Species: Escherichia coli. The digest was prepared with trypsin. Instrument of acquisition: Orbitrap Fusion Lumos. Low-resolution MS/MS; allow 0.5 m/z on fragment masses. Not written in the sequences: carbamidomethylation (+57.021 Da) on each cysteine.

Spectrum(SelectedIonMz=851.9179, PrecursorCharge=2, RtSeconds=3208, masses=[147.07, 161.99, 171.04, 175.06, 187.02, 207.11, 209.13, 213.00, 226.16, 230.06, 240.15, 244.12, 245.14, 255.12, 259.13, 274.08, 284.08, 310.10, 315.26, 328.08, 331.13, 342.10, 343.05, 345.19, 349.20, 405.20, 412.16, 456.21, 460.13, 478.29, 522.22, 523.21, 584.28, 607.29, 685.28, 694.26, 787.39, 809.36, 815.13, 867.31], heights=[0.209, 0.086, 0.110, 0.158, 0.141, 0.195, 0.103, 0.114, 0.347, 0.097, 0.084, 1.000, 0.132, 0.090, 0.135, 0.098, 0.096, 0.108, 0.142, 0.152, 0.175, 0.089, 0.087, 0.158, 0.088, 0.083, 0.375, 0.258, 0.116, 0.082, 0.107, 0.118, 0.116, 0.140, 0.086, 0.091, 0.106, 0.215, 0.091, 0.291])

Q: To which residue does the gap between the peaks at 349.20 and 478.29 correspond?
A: Subtraction gives 129.09, which matches the residue mass of glutamate (E) (129.04).

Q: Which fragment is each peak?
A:
  147.07 y1 +K
  244.12 y2 +P
  315.26 y3 +A
  412.16 y4 +P
  867.31 y8
  349.20 b4
  478.29 b5 +E
  607.29 b6 +E
  226.16 y2-H2O
  522.22 y5-H2O
  523.21 y5-NH3
  274.08 b3-H2O
  331.13 b4-H2O
  460.13 b5-H2O
  207.11 a2

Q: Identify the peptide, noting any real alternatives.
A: FSGGEETKPTEQPAPK
Chance of being right: 0.99

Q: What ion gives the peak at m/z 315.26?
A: Identity of m/z 315.26: y3 - the last 3 residues (APK), charge 1+.

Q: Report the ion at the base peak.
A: mz=244.12; ion=y2; description=the last 2 residues (PK), charge 1+

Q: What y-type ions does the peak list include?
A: y1, y2, y3, y4 and y8.